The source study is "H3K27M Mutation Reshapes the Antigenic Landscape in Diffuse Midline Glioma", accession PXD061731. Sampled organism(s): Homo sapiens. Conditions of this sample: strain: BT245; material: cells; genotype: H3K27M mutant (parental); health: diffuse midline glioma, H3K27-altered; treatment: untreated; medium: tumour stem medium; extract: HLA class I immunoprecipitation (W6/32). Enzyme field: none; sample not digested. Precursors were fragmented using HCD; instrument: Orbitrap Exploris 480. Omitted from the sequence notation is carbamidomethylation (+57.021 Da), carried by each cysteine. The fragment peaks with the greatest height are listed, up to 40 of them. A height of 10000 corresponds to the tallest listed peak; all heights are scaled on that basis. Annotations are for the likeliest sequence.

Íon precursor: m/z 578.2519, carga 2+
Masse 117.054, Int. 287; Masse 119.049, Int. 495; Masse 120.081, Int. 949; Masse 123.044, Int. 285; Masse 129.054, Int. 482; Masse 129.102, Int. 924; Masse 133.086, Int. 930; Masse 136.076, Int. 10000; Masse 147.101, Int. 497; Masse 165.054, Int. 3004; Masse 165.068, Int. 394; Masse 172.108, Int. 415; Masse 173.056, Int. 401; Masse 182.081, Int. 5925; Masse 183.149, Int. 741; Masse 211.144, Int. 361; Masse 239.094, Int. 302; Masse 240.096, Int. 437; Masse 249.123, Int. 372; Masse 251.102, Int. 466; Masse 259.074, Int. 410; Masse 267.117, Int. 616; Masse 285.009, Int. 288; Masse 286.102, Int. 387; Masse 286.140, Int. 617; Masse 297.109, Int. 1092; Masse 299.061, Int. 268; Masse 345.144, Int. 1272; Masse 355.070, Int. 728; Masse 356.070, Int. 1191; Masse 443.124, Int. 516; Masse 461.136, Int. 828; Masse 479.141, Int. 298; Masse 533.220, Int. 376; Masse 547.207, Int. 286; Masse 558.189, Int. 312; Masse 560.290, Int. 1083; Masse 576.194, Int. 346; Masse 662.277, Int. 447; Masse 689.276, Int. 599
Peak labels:
ion	m/z
y1	182.08
y2	297.11
b4	479.14
b5	576.19
b6	689.28
b2-H2O	259.07
b4-H2O	461.14
b5-H2O	558.19
int. GD	173.06
int. PI-CO	183.15
int. PI	211.14
int. LGD	286.14
imm(Y)	136.08
Ranking:
- EM[Oxidation]DSPILGDY, probable, 90%
Modified residues: oxidation on M2; Theoretical neutral mass: 1154.4802 Da; Intensity explained: 55%; Backbone bonds with an ion: 5 of 9; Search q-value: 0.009; Species: Homo sapiens; Precursor neutral mass: 1154.489 Da; Stretches of unproven order: E1-S4, L7-G8